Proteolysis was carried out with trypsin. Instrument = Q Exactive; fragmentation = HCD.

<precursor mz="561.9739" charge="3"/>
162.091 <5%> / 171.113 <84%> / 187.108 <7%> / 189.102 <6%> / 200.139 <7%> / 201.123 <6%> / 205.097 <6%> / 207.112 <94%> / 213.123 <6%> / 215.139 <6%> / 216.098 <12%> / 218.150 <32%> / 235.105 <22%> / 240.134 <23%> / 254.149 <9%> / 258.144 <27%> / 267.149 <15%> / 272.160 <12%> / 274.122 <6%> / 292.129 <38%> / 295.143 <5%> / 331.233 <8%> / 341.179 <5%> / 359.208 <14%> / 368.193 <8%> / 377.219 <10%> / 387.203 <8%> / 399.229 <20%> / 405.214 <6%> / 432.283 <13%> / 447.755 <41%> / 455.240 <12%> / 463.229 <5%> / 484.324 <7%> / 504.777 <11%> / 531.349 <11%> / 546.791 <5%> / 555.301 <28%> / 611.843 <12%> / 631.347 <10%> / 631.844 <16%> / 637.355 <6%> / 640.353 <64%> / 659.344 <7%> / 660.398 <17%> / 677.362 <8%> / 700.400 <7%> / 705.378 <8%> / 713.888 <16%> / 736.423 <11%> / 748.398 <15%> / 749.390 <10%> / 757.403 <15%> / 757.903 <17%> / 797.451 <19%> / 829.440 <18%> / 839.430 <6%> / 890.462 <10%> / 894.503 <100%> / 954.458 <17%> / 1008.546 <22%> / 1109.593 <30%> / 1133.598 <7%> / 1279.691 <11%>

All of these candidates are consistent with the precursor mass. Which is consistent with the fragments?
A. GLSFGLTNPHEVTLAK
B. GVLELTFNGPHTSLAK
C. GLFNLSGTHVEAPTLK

Best fit: A
Matched b and y fragment ions: 21 for A, 4 for B and 4 for C.

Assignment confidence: 0.99
Marked peaks: 171.113 is b2; 200.139 is y2-H2O; 201.123 is y2-NH3; 205.097 is FG internal; 215.139 is LT internal; 216.098 is TN internal; 218.150 is y2; 240.134 is b3-H2O; 254.149 is GLT-H2O internal; 258.144 is b3; 272.160 is GLT internal; 292.129 is SFG internal; 331.233 is y3; 377.219 is a4; 387.203 is b4-H2O; 399.229 is y7^2; 405.214 is b4; 432.283 is y4; 447.755 is y8^2; 463.229 is PHEV internal; 504.777 is y9^2; 531.349 is y5; 546.791 is y10-NH3^2; 555.301 is y10^2; 611.843 is y11^2; 631.347 is y12-H2O^2; 631.844 is y12-NH3^2; 640.353 is y12^2; 660.398 is y6; 677.362 is PHEVTL internal; 705.378 is y13-NH3^2; 713.888 is y13^2; 748.398 is y14-H2O^2; 757.403 is y14^2; 757.903 is y14^2 M+1; 797.451 is y7; 894.503 is y8; 1008.546 is y9; 1109.593 is y10; 1279.691 is y12